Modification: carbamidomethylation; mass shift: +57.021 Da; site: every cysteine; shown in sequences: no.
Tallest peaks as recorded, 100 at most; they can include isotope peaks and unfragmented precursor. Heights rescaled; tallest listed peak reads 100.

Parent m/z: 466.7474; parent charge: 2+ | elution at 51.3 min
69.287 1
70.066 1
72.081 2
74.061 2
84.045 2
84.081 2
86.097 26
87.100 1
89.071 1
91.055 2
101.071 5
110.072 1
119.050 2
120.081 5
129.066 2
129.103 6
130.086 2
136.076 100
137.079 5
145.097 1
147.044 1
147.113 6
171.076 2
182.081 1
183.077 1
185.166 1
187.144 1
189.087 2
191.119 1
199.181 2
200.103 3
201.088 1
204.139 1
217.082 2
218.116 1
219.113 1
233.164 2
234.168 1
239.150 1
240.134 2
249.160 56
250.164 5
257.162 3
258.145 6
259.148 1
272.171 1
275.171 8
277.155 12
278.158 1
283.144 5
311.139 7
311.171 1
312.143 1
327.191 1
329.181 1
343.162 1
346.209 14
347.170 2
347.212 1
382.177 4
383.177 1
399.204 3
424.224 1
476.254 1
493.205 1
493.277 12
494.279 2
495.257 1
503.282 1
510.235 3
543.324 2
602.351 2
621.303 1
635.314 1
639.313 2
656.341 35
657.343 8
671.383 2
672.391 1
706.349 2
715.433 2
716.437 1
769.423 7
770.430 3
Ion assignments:
84.045 → Imm-Q-17
84.081 → Imm-K-17
86.097 → Imm-L/I
87.100 → Imm-L/I 13C
101.071 → Imm-Q
120.081 → Imm-F
129.103 → y(1)-18
130.086 → y(1)-17
136.076 → Imm-Y
137.079 → Imm-Y 13C
147.113 → y(1)
191.119 → int. FA-28
200.103 → int. AQ
219.113 → int. FA
249.160 → a(2)
250.164 → a(2) 13C
257.162 → y(2)-18
258.145 → y(2)-17
259.148 → y(2)-17 13C
275.171 → y(2)
277.155 → b(2)
278.158 → b(2) 13C
283.144 → int. YF-28
311.139 → int. YF
312.143 → int. YF 13C
329.181 → y(3)-17
346.209 → y(3)
347.170 → int. FAQ
347.212 → y(3) 13C
382.177 → int. YFA
383.177 → int. YFA 13C
424.224 → int. LYF
476.254 → y(4)-17
493.277 → y(4)
494.279 → y(4) 13C
495.257 → int. LYFA
510.235 → int. YFAQ
639.313 → y(5)-17
656.341 → y(5)
657.343 → y(5) 13C
769.423 → y(6)
770.430 → y(6) 13C
Match: YLYFAQK, 0.99
PTMs: none | Calculated mass: 931.4804 Da | Mass error: -0.1 ppm | Explained intensity: 88% | Stretches of unproven order: none

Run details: Taxon: Methylocystis hydrogenophila. The sample: strain: SC2; material: cells. The protein sample was treated with trypsin for digestion. The instrument in this experiment was Q Exactive.